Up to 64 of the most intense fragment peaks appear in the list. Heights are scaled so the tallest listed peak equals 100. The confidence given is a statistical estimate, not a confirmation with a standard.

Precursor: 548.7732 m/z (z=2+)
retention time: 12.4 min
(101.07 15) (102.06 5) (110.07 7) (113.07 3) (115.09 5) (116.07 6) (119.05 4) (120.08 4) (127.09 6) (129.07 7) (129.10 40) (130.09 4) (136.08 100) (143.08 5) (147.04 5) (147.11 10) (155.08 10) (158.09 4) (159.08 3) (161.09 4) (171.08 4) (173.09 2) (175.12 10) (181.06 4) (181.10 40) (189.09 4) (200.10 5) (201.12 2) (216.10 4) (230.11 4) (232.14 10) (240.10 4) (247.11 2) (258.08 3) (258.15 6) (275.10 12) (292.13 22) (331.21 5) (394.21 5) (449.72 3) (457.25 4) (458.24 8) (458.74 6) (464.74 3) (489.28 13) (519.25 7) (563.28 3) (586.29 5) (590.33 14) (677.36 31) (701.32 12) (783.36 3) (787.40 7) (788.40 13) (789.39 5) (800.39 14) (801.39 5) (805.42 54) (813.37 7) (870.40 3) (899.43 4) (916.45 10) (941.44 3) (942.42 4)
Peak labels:
175.12: y1 +R
232.14: y2 +G
331.21: y3 +V
489.28: y5 +GT
590.33: y6 +T
677.36: y7 +S
805.42: y8 +Q
292.13: b2 +YQ
158.09: y1-NH3
788.40: y8-NH3
394.21: y8-H2O++
916.45: y9-NH3
458.24: y9-H2O++
275.10: b2-NH3
159.08: internal TG
161.09: internal ST-CO
171.08: internal ST-H2O
189.09: internal ST
201.12: internal TV
216.10: internal QS
258.15: internal GTV
101.07: immonium Q
136.08: immonium Y
Assignment: YQQSTGTVGR (prob. 99%)
PTMs: none
Formula: C45H73N15O17
Calculated mass: 1095.5309 Da
Matched intensity: 55%
Backbone bonds with an ion: 7 of 9
Taxon: Chlorella vulgaris
Order not shown by the fragments: Y1-Q2, G6-T7

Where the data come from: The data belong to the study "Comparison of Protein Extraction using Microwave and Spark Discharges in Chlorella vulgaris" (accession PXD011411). Source organism: Chlorella vulgaris. The sample: material: whole cells; treatment: spark discharge; extract: pellet; time: directly processed. Proteolytic enzyme: trypsin. Acquisition: HCD on Q Exactive.